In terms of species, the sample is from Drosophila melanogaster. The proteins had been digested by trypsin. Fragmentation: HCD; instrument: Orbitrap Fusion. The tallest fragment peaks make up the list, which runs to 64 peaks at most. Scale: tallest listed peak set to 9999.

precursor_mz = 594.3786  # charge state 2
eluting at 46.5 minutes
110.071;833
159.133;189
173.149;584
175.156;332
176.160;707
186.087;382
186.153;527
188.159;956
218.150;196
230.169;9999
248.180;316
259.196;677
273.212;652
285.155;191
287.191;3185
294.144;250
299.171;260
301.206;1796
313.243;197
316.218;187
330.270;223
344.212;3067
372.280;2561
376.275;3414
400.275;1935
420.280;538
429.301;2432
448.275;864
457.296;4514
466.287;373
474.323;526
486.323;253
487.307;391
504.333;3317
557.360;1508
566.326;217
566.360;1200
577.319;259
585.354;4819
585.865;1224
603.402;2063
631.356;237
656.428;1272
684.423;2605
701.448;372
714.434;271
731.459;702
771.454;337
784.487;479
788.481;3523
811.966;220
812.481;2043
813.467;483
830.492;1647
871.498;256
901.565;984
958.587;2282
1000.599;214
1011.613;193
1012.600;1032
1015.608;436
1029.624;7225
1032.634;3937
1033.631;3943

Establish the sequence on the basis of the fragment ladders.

Precursor m/z 594.3786 at 2+ works out to 1186.743 Da neutral mass.

In the y series, reading runs from the C-terminus and begins at water plus a proton (19.018):
y1 376.275: +357.257 = K(+229.16)
y2 504.333: +128.058 = Q
y3 603.402: +99.069 = V
y4 731.459: +128.057 = Q
y5 788.481: +57.022 = G
y6 901.565: +113.084 = L/I
Subtracting the last y ion from MH+: 286.18 = G with the terminal +229.16

b series, read from the N-terminus, starting from a proton (1.007):
b1 287.191: +286.184 = G with the terminal +229.16
b2 400.275: +113.084 = L/I
b3 457.296: +57.021 = G
b4 585.354: +128.058 = Q
b5 684.423: +99.069 = V
b6 812.481: +128.058 = Q
Last b ion to whole peptide (MH+, less water): 357.26 = K(+229.16)

The peptide comes out as [TMT6plex]-GIGQVQK[TMT6plex], calculated mass 1186.744 Da. Note that the steps do not separate L from I.

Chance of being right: 99%
Interpreted peaks:
y1 376.275
y2 504.333
y3 603.402
y4 731.459
y5 788.481
y6 901.565
b1 287.191
b2 400.275
b3 457.296
b4 585.354
b5 684.423
b6 812.481
y2-H2O 486.323
y2-NH3 487.307
y4-NH3 714.434
y5-NH3 771.454
a1 259.196
a2 372.280
a3 429.301
a4 557.360
a5 656.428
a6 784.487
precursor-NH3++ 585.865
int(GQ) 186.087
int(GQV) 285.155
int(IGQ) 299.171
cleaved tag 230.169